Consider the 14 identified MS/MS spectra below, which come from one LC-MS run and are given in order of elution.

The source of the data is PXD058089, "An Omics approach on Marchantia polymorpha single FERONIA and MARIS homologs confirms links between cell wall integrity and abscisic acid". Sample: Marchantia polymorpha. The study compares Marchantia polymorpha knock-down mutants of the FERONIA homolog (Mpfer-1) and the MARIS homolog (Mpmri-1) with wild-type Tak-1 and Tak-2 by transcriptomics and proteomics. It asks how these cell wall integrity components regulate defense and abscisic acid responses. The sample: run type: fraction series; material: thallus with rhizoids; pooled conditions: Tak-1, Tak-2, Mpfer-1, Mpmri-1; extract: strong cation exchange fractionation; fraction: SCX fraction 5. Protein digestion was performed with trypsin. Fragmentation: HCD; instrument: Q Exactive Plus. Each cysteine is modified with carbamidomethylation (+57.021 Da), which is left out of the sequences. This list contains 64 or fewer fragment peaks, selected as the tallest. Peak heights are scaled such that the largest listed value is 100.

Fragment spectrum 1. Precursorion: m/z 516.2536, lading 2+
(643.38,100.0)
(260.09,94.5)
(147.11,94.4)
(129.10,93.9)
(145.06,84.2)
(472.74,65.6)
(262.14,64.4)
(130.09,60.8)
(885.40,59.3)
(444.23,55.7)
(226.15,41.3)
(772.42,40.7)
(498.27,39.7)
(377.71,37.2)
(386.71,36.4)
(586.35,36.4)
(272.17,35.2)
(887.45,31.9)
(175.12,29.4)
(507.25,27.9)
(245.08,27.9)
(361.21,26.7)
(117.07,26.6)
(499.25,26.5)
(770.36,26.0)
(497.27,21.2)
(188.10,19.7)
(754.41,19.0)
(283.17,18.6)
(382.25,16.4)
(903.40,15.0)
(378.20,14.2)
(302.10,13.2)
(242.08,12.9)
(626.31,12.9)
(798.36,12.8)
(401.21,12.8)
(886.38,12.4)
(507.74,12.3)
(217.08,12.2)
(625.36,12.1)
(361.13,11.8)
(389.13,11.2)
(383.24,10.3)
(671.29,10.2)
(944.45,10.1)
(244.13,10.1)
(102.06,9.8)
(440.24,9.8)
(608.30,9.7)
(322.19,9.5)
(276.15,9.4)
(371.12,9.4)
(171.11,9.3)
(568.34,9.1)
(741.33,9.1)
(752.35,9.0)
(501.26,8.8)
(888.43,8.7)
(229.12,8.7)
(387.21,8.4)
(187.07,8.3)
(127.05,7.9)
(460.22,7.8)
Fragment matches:
147.11 y1 +K
262.14 y2 +D
361.21 y3 +V
586.35 y5 +PK
643.38 y6 +G
322.19 y6++
772.42 y7 +E
386.71 y7++
887.45 y8 +D
444.23 y8++
472.74 y9++ +G
145.06 b2 +SG
260.09 b3 +D
389.13 b4 +E
671.29 b7 +GPK
770.36 b8 +V
885.40 b9 +D
129.10 y1-H2O
130.09 y1-NH3
244.13 y2-H2O
568.34 y5-H2O
625.36 y6-H2O
754.41 y7-H2O
377.71 y7-H2O++
378.20 y7-NH3++
127.05 b2-H2O
242.08 b3-H2O
371.12 b4-H2O
752.35 b8-H2O
117.07 a2
361.13 a4
507.25 p-H2O++
507.74 p-NH3++
187.07 int(EG)
217.08 int(DE-CO)
226.15 int(PK)
245.08 int(DE)
283.17 int(GPK)
302.10 int(GDE)
382.25 int(GPKV)
102.06 Imm-E
Assignment: SGDEGPKVDK
Confidence: 99%
Other possibilities: nothing close

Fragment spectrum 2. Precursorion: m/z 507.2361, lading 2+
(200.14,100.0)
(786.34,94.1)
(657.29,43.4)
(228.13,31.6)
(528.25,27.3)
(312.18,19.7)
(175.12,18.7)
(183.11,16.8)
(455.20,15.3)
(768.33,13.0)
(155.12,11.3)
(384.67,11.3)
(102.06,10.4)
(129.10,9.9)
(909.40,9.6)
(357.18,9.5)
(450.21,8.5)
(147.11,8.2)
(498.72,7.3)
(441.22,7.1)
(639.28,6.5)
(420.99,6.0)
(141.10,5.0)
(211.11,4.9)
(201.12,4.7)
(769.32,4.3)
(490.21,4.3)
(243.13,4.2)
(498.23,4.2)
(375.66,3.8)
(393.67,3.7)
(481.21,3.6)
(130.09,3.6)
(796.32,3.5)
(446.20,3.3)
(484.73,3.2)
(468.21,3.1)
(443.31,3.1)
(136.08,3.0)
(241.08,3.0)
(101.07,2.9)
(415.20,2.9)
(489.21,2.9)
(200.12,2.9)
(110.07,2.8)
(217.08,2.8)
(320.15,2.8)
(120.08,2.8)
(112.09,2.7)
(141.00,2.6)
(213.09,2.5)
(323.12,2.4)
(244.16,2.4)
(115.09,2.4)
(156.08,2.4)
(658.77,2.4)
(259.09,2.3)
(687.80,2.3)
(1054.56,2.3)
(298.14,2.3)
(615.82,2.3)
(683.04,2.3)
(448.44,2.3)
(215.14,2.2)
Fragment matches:
175.12 y1 +R
312.18 y2 +H
441.22 y3 +E
528.25 y4 +S
657.29 y5 +E
786.34 y6 +E
393.67 y6++
450.21 y7++ +L
228.13 b2 +NL
357.18 b3 +E
639.28 y5-H2O
320.15 y5-H2O++
768.33 y6-H2O
384.67 y6-H2O++
211.11 b2-NH3
468.21 b4-H2O
200.14 a2
498.23 p-H2O++
498.72 p-NH3++
215.14 int(LE-CO)
217.08 int(ES)
241.08 int(EE-H2O)
243.13 int(LE)
259.09 int(EE)
102.06 Imm-E
110.07 Imm-H
112.09 Imm-R-NH3
Assignment: NLEESEHR
Confidence: 99%
Other possibilities: nothing close

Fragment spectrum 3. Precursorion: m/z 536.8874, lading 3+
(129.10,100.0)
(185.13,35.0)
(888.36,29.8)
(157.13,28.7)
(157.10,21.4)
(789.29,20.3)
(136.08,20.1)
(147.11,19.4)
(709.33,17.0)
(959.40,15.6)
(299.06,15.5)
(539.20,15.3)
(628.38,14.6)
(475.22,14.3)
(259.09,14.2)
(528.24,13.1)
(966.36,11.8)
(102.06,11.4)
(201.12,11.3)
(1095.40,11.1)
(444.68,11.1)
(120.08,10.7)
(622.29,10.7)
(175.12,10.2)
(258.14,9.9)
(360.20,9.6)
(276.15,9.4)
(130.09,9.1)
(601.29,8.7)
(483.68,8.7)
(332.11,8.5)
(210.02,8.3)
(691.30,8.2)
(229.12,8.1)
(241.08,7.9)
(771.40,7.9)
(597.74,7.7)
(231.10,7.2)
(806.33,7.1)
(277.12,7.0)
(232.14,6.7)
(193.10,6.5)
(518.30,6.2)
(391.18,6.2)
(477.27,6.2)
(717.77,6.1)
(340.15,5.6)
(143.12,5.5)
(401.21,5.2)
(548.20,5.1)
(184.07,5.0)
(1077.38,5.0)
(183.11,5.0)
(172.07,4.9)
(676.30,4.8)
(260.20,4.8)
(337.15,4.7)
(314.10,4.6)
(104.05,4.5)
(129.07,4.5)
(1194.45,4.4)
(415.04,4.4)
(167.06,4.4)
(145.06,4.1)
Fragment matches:
147.11 y1 +K
276.15 y2 +E
391.18 y3 +D
528.24 y4 +H
691.30 y5 +Y
806.33 y6 +D
966.36 y7 +C
483.68 y7++
1095.40 y8 +E
548.20 y8++
597.74 y9++ +V
157.10 b2 +GV
130.09 y1-NH3
337.15 y5-H2O++
1077.38 y8-H2O
539.20 y8-H2O++
717.77 y11-H2O++
129.10 a2
258.14 a3
201.12 int(VE-CO)
229.12 int(VE)
231.10 int(EE-CO)
241.08 int(EE-H2O)
259.09 int(EE)
102.06 Imm-E
136.08 Imm-Y
Assignment: GVEEVECDYHDEK
Confidence: 99%
Other possibilities: nothing close

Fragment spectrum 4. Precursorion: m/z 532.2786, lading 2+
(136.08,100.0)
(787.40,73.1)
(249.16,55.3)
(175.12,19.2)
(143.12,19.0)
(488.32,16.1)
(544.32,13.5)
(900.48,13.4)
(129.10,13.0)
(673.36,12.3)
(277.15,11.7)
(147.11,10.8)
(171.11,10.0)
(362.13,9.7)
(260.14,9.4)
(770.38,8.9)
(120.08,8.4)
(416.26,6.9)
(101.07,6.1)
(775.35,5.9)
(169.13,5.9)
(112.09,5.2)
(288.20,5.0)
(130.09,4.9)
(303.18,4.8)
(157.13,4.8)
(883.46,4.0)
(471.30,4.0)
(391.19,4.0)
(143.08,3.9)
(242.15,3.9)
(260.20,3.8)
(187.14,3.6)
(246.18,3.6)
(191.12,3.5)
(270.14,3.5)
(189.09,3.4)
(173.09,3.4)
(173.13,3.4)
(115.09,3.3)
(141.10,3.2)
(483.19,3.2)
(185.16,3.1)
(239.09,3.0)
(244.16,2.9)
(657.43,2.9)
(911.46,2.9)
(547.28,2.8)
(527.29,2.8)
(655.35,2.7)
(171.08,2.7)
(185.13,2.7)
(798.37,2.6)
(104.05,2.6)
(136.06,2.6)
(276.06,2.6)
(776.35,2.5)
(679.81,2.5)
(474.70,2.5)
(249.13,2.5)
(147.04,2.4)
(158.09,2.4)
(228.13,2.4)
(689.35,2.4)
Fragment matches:
175.12 y1 +R
303.18 y2 +Q
416.26 y3 +L
544.32 y4 +Q
673.36 y5 +E
787.40 y6 +N
900.48 y7 +L
277.15 b2 +YL
391.19 b3 +N
158.09 y1-NH3
527.29 y4-NH3
655.35 y5-H2O
770.38 y6-NH3
883.46 y7-NH3
249.16 a2
228.13 int(LN)
242.15 int(QL)
101.07 Imm-Q
112.09 Imm-R-NH3
136.08 Imm-Y
Assignment: YLNEQLQR
Confidence: 99%
Other possibilities: nothing close

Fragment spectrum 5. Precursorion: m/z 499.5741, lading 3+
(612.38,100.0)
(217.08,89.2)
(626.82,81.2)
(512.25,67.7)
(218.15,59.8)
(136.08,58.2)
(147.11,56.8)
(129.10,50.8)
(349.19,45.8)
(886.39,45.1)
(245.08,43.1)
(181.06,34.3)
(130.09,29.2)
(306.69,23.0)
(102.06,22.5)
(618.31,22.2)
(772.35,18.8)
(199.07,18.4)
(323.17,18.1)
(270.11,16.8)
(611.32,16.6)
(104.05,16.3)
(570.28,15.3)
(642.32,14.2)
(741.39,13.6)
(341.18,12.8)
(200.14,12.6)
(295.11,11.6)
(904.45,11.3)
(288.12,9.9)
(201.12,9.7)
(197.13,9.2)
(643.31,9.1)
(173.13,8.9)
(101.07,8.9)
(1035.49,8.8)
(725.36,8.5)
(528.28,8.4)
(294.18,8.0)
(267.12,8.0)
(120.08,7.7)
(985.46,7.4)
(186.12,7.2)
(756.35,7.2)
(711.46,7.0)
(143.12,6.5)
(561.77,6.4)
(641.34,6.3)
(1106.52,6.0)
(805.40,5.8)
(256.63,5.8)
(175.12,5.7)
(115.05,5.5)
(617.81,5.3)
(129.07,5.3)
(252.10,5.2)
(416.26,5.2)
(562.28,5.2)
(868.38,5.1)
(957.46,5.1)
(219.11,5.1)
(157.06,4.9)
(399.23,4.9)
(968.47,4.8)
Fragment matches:
147.11 y1 +K
218.15 y2 +A
349.19 y3 +M
512.25 y4 +Y
256.63 y4++
611.32 y5 +V
725.36 y6 +N
570.28 y9++ +REE
626.82 y10++ +L
245.08 b2 +DE
643.31 b5 +LRE
772.35 b6 +E
886.39 b7 +N
985.46 b8 +V
129.10 y1-H2O
130.09 y1-NH3
200.14 y2-H2O
201.12 y2-NH3
561.77 y9-NH3++
617.81 y10-H2O++
618.31 y10-NH3++
868.38 b7-H2O
217.08 a2
957.46 a8
267.12 int(YM-CO)
295.11 int(YM)
399.23 int(ELR)
528.28 int(ELRE)
102.06 Imm-E
104.05 Imm-M
136.08 Imm-Y
Assignment: DELREENVYMAK
Confidence: 99%
Other possibilities: nothing close

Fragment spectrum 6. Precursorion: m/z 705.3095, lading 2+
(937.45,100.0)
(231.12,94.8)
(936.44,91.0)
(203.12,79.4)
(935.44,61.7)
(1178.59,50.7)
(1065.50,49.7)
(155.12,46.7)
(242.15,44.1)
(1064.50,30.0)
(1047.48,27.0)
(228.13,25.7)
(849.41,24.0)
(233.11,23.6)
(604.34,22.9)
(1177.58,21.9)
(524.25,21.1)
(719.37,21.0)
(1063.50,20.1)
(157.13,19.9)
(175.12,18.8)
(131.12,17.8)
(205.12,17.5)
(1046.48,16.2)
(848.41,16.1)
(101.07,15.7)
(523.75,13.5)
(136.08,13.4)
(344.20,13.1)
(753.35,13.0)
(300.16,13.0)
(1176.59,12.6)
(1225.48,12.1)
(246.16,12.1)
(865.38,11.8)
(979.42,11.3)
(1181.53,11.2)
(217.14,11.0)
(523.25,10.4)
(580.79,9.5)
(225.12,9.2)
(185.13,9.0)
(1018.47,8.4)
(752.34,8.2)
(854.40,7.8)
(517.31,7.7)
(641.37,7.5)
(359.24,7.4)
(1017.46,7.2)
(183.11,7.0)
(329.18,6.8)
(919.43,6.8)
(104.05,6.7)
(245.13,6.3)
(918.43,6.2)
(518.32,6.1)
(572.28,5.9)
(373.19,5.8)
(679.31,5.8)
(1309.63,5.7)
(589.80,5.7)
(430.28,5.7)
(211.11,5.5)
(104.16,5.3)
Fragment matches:
175.12 y1 +R
679.31 y5
865.38 y7 +GE
979.42 y8 +N
1225.48 y10 +DM
185.13 b2 +AI
300.16 b3 +D
157.13 a2
104.05 Imm-M
Assignment: AIDMNGEEFNNR
Confidence: 90%
Other possibilities: nothing close

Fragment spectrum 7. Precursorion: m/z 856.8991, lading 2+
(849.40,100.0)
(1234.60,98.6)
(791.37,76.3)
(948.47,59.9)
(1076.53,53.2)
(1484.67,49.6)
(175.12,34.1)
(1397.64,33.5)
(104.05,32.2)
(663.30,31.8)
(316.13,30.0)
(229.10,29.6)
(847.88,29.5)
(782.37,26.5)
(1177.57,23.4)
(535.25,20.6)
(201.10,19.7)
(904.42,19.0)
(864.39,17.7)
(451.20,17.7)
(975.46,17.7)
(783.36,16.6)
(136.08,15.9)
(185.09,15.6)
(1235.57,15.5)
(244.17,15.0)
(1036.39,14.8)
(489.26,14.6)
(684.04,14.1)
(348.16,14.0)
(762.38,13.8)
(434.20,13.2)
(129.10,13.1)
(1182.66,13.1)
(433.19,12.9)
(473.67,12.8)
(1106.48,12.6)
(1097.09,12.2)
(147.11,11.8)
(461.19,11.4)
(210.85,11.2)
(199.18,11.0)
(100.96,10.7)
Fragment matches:
175.12 y1 +R
434.20 y4 +GSD
535.25 y5 +T
663.30 y6 +Q
762.38 y7 +V
849.40 y8 +S
948.47 y9 +V
1076.53 y10 +Q
1177.57 y11 +T
1234.60 y12 +G
1397.64 y13 +Y
1484.67 y14 +S
791.37 y15++ +P
229.10 b2 +MP
316.13 b3 +S
864.39 b8
782.37 y15-H2O++
461.19 b4-H2O
201.10 a2
847.88 p-H2O++
185.09 int(PS)
348.16 int(PSY)
104.05 Imm-M
136.08 Imm-Y
Assignment: MPSYGTQVSVQTGSDR
Confidence: 99%
Other possibilities: nothing close

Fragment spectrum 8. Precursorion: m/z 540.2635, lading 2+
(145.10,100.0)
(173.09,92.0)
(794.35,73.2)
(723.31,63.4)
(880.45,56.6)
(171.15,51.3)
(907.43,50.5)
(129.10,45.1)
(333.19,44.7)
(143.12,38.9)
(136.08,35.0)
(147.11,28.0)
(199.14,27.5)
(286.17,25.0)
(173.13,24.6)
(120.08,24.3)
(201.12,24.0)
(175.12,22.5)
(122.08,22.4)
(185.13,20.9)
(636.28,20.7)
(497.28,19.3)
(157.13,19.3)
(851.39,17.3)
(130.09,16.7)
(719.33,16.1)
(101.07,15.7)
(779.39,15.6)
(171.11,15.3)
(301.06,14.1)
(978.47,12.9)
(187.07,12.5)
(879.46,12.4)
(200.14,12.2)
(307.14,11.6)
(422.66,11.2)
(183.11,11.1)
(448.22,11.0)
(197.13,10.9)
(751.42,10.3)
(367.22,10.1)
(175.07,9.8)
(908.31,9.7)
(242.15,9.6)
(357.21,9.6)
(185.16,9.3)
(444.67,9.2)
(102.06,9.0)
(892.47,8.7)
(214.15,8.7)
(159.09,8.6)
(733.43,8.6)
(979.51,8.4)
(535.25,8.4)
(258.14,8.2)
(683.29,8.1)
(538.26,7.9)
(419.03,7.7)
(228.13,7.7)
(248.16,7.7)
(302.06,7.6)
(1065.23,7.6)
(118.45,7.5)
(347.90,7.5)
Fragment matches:
147.11 y1 +K
333.19 y2 +W
448.22 y3 +D
636.28 y5 +GM
723.31 y6 +S
794.35 y7 +A
907.43 y8 +L
978.47 y9 +A
173.09 b2 +TA
286.17 b3 +L
357.21 b4 +A
129.10 y1-H2O
130.09 y1-NH3
145.10 a2
157.13 int(AL-CO)
185.13 int(AL)
159.09 Imm-W
Assignment: TALASGMDWK
Confidence: 99%
Other possibilities: nothing close

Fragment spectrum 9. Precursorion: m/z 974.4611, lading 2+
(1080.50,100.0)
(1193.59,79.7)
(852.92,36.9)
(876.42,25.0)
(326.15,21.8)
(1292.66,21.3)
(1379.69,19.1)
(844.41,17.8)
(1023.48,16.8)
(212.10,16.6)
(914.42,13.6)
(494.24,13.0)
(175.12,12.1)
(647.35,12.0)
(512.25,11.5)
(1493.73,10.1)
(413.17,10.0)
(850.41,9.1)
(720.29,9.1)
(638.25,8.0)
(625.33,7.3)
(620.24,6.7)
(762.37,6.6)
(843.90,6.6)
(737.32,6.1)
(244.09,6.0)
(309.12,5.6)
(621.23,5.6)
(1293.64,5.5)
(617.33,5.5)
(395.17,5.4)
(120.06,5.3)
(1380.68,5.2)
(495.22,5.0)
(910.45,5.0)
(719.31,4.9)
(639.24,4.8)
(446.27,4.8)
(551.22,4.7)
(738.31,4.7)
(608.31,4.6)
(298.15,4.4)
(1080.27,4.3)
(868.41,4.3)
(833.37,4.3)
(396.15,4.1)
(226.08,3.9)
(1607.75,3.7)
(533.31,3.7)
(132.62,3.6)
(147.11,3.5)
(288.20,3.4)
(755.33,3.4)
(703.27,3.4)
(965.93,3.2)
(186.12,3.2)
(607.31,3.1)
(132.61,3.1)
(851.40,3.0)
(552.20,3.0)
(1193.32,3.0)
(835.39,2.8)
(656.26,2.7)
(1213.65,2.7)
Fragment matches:
175.12 y1 +R
288.20 y2 +I
446.27 y4 +SA
533.31 y5 +S
647.35 y6 +N
762.37 y7 +D
876.42 y8 +N
1023.48 y9 +F
512.25 y9++
1080.50 y10 +G
1193.59 y11 +I
1292.66 y12 +V
1379.69 y13 +S
1493.73 y14 +N
852.92 y16++ +PN
244.09 b2 +EN
656.26 b6
755.33 b7 +V
868.41 b8 +I
843.90 y16-H2O++
844.41 y16-NH3++
226.08 b2-H2O
551.22 b5-H2O
552.20 b5-NH3
638.25 b6-H2O
639.24 b6-NH3
737.32 b7-H2O
738.31 b7-NH3
850.41 b8-H2O
851.40 b8-NH3
212.10 int(NP)
326.15 int(NPN)
413.17 int(PNNS)
625.33 int(PNNSVI)
Assignment: ENPNNSVIGFNDNSSAIR
Confidence: 99%
Other possibilities: nothing close

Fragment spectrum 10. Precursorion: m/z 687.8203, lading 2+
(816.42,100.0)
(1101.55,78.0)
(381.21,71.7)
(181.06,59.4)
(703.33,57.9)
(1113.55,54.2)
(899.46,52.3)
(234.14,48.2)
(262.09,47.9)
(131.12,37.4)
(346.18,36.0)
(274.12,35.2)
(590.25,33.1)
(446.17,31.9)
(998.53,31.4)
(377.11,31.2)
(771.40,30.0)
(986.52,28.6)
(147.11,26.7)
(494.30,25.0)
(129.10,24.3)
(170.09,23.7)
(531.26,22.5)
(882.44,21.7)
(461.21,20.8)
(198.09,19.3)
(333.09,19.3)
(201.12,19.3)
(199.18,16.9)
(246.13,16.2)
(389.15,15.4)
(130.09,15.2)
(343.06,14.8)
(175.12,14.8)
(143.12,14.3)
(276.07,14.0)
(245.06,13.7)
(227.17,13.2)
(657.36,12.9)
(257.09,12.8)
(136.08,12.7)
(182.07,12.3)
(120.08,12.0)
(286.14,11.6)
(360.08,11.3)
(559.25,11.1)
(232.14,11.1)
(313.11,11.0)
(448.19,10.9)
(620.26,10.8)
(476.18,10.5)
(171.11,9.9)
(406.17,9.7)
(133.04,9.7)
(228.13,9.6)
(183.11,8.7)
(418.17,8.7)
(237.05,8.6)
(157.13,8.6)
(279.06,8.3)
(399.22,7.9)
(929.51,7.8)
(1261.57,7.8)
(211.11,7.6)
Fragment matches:
147.11 y1 +K
234.14 y2 +S
381.21 y3 +F
494.30 y4 +I
657.36 y5 +Y
771.40 y6 +N
899.46 y7 +Q
998.53 y8 +V
1113.55 y9 +D
262.09 b2 +NM[Oxidation]
377.11 b3 +D
476.18 b4 +V
129.10 y1-H2O
130.09 y1-NH3
882.44 y7-NH3
198.09 b2-CH4SO
245.06 b2-NH3
313.11 b3-CH4SO
360.08 b3-NH3
448.19 a4
406.17 int(QNY)
120.08 Imm-F
136.08 Imm-Y
Assignment: NM[Oxidation]DVQNYIFSK
Confidence: 99%
Other possibilities: nothing close
Probable co-eluting peptide: LCDGILLEDGNR, charge 2, m/z 687.84; its peaks: y1 175.12, b2 274.12, y3 346.18, b3 389.15, b4 446.17, y4 461.21, y5 590.25, y6 703.33, y7 816.42, y8 929.51, y9 986.52, y10 1101.55, y11 1261.57

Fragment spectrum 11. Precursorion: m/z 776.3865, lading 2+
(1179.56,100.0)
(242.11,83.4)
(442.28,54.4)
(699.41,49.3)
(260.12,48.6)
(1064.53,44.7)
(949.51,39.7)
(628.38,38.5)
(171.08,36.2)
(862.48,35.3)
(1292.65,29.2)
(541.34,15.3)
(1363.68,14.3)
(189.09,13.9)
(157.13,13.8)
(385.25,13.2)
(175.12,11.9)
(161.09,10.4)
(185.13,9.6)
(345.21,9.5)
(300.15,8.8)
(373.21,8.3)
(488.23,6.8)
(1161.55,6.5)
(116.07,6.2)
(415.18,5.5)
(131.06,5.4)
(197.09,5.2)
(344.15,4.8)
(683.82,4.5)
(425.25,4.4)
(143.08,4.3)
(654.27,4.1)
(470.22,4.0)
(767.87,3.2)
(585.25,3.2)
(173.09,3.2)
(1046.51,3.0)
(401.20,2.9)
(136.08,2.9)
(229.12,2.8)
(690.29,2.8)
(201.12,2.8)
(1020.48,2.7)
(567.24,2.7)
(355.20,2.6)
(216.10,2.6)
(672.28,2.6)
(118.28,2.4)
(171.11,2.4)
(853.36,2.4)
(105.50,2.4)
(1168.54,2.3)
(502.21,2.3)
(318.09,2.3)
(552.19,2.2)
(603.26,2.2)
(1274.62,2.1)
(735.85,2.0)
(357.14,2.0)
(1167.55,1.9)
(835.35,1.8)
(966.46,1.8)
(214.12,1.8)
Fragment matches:
175.12 y1 +R
385.25 y3 +PI
442.28 y4 +G
541.34 y5 +V
628.38 y6 +S
699.41 y7 +A
862.48 y8 +Y
949.51 y9 +S
1064.53 y10 +D
1179.56 y11 +D
1292.65 y12 +L
1363.68 y13 +A
189.09 b2 +ST
260.12 b3 +A
373.21 b4 +L
488.23 b5 +D
603.26 b6 +D
690.29 b7 +S
853.36 b8 +Y
425.25 y4-NH3
1161.55 y11-H2O
171.08 b2-H2O
242.11 b3-H2O
355.20 b4-H2O
470.22 b5-H2O
585.25 b6-H2O
672.28 b7-H2O
835.35 b8-H2O
161.09 a2
345.21 a4
767.87 p-NH3++
157.13 int(AL-CO)
173.09 int(TA)
185.13 int(AL)
201.12 int(LD-CO)
229.12 int(LD)
300.15 int(ALD)
318.09 int(DDS)
344.15 int(LDD)
401.20 int(TALD)
415.18 int(ALDD)
136.08 Imm-Y
Assignment: STALDDSYASVGPIR
Confidence: 99%
Other possibilities: nothing close

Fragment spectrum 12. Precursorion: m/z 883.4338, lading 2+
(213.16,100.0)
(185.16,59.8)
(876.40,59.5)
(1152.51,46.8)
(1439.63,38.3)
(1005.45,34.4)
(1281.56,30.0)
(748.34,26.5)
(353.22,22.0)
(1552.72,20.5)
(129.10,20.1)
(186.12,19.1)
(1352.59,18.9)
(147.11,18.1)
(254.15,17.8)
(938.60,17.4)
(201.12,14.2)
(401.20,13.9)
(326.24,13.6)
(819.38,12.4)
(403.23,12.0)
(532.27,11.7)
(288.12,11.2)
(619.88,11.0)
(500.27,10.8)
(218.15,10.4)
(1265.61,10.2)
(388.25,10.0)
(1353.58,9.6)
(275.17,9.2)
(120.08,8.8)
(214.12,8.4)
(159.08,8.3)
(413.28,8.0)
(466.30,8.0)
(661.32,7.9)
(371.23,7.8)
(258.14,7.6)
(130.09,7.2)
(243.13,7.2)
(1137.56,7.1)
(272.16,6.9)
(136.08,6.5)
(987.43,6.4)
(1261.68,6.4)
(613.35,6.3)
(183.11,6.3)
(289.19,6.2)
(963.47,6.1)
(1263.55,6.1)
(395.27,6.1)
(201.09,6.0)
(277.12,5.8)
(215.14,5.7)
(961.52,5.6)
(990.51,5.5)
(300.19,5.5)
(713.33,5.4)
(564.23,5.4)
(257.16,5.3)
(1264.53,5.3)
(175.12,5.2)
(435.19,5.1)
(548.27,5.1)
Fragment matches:
147.11 y1 +K
218.15 y2 +A
289.19 y3 +A
403.23 y4 +N
532.27 y5 +E
661.32 y6 +E
748.34 y7 +S
819.38 y8 +A
876.40 y9 +G
1005.45 y10 +E
1152.51 y11 +F
1281.56 y12 +E
1352.59 y13 +A
1439.63 y14 +S
1552.72 y15 +I
213.16 b2 +LV
326.24 b3 +I
413.28 b4 +S
613.35 b6 +AE
129.10 y1-H2O
130.09 y1-NH3
201.12 y2-NH3
272.16 y3-NH3
987.43 y10-H2O
1263.55 y12-H2O
1264.53 y12-NH3
395.27 b4-H2O
466.30 b5-H2O
185.16 a2
159.08 int(SA)
201.09 int(AE)
277.12 int(EF)
288.12 int(SAE)
300.19 int(VIS)
371.23 int(VISA)
401.20 int(ISAE)
435.19 int(SAEF)
120.08 Imm-F
Assignment: LVISAEFEGASEENAAK isolated at M+1
Confidence: 90%
Other possibilities: nothing close

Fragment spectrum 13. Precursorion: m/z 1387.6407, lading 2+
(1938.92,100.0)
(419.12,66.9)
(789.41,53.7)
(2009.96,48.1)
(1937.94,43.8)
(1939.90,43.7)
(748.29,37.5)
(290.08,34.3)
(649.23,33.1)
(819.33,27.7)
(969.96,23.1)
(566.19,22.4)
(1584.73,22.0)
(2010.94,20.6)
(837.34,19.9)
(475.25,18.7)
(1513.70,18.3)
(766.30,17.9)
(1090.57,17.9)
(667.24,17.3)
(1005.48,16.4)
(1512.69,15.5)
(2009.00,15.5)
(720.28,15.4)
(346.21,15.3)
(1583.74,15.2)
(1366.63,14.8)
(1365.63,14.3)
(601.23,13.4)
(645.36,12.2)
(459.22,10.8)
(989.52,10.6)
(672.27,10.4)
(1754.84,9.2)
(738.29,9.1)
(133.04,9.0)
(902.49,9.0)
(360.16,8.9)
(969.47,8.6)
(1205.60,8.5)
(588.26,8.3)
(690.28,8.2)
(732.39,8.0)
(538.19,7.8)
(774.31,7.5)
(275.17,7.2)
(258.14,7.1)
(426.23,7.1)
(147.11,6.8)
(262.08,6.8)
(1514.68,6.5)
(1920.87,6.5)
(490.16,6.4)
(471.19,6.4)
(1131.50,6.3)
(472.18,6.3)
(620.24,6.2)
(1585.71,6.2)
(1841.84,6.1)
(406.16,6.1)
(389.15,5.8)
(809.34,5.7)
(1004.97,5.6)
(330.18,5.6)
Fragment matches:
147.11 y1 +K
275.17 y2 +Q
346.21 y3 +A
475.25 y4 +E
645.36 y6 +GI
732.39 y7 +S
789.41 y8 +G
902.49 y9 +I
989.52 y10 +S
1090.57 y11 +T
1205.60 y12 +D
1365.63 y13 +C
1512.69 y14 +F
1583.74 y15 +A
1937.94 y19
969.47 y19++
1004.97 y20++ +A
290.08 b2 +CE
419.12 b3 +E
566.19 b4 +F
667.24 b5 +T
766.30 b6 +V
837.34 b7 +A
258.14 y2-NH3
649.23 b5-H2O
748.29 b6-H2O
819.33 b7-H2O
133.04 a1
262.08 a2
538.19 a4
809.34 a7
406.16 int(EEF)
426.23 int(PSGLA)
1366.63 y13 isotope
1513.70 y14 isotope
1584.73 y15 isotope
1938.92 y19 isotope
Assignment: CEEFTVAPSGLAFCDTSIGSGIEAQK
Confidence: 99%
Other possibilities: nothing close

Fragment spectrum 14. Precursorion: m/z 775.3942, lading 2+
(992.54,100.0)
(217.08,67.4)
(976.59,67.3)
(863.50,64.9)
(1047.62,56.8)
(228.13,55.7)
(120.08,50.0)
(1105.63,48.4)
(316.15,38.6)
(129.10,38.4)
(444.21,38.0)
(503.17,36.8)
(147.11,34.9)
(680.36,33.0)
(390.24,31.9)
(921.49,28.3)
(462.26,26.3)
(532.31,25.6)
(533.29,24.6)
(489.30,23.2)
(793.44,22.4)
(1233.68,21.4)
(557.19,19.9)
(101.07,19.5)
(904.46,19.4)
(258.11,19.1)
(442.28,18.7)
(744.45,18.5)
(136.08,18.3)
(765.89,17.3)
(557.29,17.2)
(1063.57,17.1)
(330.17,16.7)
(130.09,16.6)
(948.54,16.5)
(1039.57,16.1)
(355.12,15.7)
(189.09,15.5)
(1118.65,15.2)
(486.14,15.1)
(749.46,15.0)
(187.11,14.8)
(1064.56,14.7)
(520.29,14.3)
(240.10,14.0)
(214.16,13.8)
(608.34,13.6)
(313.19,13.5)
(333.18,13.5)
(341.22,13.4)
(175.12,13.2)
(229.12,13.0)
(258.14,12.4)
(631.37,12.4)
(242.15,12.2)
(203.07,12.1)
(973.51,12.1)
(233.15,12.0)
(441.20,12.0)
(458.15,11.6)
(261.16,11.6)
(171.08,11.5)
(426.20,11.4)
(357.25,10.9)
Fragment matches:
147.11 y1 +K
390.24 y4 +GSV
489.30 y5 +V
749.46 y7 +FI
863.50 y8 +N
976.59 y9 +I
1047.62 y10 +A
1118.65 y11 +A
203.07 b2 +DS
503.17 b5 +DNA
129.10 y1-H2O
130.09 y1-NH3
608.34 y12-NH3++
486.14 b5-NH3
557.19 b6-NH3
120.08 Imm-F
Assignment: DSDNAAINFIVGSVK
Confidence: 99%
Other possibilities: nothing close